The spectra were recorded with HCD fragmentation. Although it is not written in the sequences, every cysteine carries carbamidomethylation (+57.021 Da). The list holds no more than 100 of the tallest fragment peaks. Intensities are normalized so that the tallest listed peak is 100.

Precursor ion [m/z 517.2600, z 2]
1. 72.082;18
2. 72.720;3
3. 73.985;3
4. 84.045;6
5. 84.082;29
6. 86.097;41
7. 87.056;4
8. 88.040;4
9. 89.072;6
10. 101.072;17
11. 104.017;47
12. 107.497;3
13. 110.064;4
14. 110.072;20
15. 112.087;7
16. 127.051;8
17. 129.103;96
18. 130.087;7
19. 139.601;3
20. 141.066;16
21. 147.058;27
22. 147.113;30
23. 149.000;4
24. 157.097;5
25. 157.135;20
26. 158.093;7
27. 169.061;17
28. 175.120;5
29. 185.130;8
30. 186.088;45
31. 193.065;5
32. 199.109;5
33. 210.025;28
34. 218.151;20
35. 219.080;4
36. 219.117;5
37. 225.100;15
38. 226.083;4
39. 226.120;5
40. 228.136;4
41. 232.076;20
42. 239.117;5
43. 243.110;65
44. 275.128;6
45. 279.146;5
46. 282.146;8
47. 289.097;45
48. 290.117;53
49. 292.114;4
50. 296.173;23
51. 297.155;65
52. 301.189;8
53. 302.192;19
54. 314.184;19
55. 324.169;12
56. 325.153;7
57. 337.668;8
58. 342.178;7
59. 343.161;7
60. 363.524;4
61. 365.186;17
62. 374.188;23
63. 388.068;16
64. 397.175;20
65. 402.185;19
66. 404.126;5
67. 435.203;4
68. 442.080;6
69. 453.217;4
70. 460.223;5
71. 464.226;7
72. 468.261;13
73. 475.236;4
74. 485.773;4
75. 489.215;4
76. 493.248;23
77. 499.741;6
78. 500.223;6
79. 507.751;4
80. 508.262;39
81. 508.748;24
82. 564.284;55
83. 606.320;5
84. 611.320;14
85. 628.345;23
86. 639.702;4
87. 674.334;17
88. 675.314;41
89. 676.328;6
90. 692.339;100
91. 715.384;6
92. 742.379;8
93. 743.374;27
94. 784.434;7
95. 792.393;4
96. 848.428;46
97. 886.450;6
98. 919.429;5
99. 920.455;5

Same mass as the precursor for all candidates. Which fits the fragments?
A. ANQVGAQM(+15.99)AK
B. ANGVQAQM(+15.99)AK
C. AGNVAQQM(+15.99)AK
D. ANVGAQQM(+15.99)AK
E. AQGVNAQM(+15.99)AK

B
b and y ions matched in the spectrum: 7 for A, 10 for B, 7 for C, 8 for D and 5 for E.

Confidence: almost certain, 99%
Assignments: 147.113 (y1 +K); 218.151 (y2 +A); 365.186 (y3 +M(+15.99)); 493.248 (y4 +Q); 564.284 (y5 +A); 692.339 (y6 +Q); 848.428 (y8 +GV); 186.088 (b2 +AN); 243.110 (b3 +G); 342.178 (b4 +V); 129.103 (y1-H2O); 130.087 (y1-NH3); 301.189 (y3-CH4SO); 475.236 (y4-H2O); 628.345 (y6-CH4SO); 675.314 (y6-NH3); 784.434 (y8-CH4SO); 169.061 (b2-NH3); 225.100 (b3-H2O); 226.083 (b3-NH3); 324.169 (b4-H2O); 325.153 (b4-NH3); 158.093 (a2); 314.184 (a4); 508.748 (prec-NH3²⁺); 72.082 (immonium V); 84.045 (immonium Q-NH3); 84.082 (immonium K-NH3); 87.056 (immonium N); 101.072 (immonium Q)